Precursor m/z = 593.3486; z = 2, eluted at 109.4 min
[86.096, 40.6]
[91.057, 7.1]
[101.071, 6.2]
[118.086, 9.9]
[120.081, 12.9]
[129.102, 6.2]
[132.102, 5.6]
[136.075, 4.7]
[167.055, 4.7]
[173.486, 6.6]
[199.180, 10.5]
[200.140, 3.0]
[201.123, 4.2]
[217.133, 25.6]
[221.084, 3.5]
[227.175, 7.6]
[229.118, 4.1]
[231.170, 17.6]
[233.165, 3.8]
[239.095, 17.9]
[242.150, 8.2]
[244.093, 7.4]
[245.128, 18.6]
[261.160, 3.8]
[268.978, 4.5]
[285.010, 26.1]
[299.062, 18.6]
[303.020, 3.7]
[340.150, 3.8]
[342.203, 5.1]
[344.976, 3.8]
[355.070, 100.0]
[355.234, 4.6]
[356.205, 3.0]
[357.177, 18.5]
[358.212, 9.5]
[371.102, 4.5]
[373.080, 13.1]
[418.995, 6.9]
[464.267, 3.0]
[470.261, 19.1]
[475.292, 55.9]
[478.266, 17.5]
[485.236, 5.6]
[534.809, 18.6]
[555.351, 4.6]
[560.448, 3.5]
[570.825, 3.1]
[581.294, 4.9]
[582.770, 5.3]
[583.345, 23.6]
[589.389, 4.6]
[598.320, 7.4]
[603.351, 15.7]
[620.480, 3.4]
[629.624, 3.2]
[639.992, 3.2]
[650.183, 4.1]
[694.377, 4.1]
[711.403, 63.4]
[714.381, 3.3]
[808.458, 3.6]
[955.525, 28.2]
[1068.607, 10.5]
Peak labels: y1 +V (118.09) | y2 +L (231.17) | y4 +PF (475.29) | y5 +Q (603.35) | b2 +IL (227.18) | b3 +Q (355.23) | b4 +D (470.26) | b5 +L (583.35) | b6 +Q (711.40) | b7 +P (808.46) | b8 +F (955.53) | b9 +L (1068.61) | b6-NH3 (694.38) | a2 (199.18) | a5 (555.35) | internal-DL-CO (201.12) | internal-PF-CO (217.13) | internal-DL (229.12) | internal-FL-CO (233.17) | internal-LQ (242.15) | internal-QD (244.09) | internal-PF (245.13) | internal-FL (261.16) | internal-LQD (357.18) | internal-PFL (358.21) | internal-QDLQ (485.24) | imm L/I (86.10) | imm Q (101.07) | imm F (120.08)
Putative peptide: ILQDLQPFLV
Certainty: 99%
Monoisotopic mass: 1184.6805 Da | Precursor mass error: +1.8 ppm | Matched intensity: 57% | Backbone bonds with an ion: 8 of 9 | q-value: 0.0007 | Residues whose order the peaks leave open: none

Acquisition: The specimen is from Homo sapiens. Proteolytic digestion was not part of the sample preparation. Tandem mass spectra were obtained on Orbitrap Fusion by means of HCD fragmentation.